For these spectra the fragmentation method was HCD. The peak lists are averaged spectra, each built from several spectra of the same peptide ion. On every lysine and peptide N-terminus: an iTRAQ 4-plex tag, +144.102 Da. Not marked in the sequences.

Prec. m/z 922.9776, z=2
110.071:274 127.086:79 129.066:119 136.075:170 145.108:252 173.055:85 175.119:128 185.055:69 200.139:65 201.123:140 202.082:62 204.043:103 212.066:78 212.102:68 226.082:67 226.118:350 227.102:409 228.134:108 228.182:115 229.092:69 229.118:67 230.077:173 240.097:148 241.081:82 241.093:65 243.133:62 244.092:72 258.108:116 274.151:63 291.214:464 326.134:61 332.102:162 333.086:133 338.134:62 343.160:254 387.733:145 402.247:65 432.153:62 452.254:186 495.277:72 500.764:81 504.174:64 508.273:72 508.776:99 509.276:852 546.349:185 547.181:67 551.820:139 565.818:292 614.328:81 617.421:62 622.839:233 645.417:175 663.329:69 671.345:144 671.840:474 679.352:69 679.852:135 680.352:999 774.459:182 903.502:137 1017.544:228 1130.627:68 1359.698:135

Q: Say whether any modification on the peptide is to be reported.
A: No, none.

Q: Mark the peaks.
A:
b1 +E: 274.15
b2 +K: 546.35
b3 +V: 645.42
b4 +E: 774.46
b5 +E: 903.50
b6 +N: 1017.54
b6++: 509.28
b7 +L: 1130.63
b7++: 565.82
b8++ +N: 622.84
b9 +D: 1359.70
b9++: 680.35
y2-H2O: 226.12
y2-NH3: 227.10
b6-NH3++: 500.76
b8-NH3++: 614.33
b9-H2O++: 671.35
b9-NH3++: 671.84
a3: 617.42
internal NL-CO: 200.14
internal VE-CO: 201.12
internal ND-CO: 202.08
internal EN-H2O: 226.08
internal NL: 228.13
internal VE: 229.12
internal ND: 230.08
internal EQ-H2O: 240.10
internal IE: 243.13
internal EN: 244.09
internal EQ: 258.11
internal LND: 343.16
whole tag: 145.11

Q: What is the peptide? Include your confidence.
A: {"EKVEENLNDIEQP": "99%"}

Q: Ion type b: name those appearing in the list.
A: b1, b2, b3, b4, b5, b6, b7, b8 and b9.

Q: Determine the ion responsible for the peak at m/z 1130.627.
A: The m/z 1130.627 peak is b7, meaning the first 7 residues (EKVEENL), charge 1+.